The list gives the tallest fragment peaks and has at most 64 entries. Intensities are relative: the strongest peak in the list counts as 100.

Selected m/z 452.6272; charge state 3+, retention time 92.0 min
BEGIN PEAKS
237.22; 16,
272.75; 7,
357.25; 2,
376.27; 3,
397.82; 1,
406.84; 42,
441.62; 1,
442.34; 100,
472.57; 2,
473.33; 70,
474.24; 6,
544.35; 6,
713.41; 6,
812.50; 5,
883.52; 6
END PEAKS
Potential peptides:
  (tmt)-LLEQVAPK(tmt) (firm)
Precursor mass error: +0.6 ppm | Share of listed intensity explained: 98% | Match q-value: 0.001 | Protein: Plastin-2 (LCP1, P13796) | Protein positions: 302-309 | Taxon: Homo sapiens | Measured neutral mass: 1354.860 Da | Peptide ends: one end was not made by the enzyme | Stretches of unproven order: L1-Q4
Interpreted peaks: 237.22: y2^2; 272.75: y3^2; 357.25: b4^2; 376.27: y1; 406.84: b5^2; 442.34: b6^2; 473.33: y2; 474.24: y2 iso1; 544.35: y3; 713.41: b4; 812.50: b5; 883.52: b6

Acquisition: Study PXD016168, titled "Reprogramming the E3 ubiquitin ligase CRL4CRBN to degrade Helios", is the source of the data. Origin (species): Homo sapiens. Digestion: trypsin. Fragmentation: CID; instrument: Orbitrap Fusion Lumos. Fragment m/z values are accurate only to about 0.5.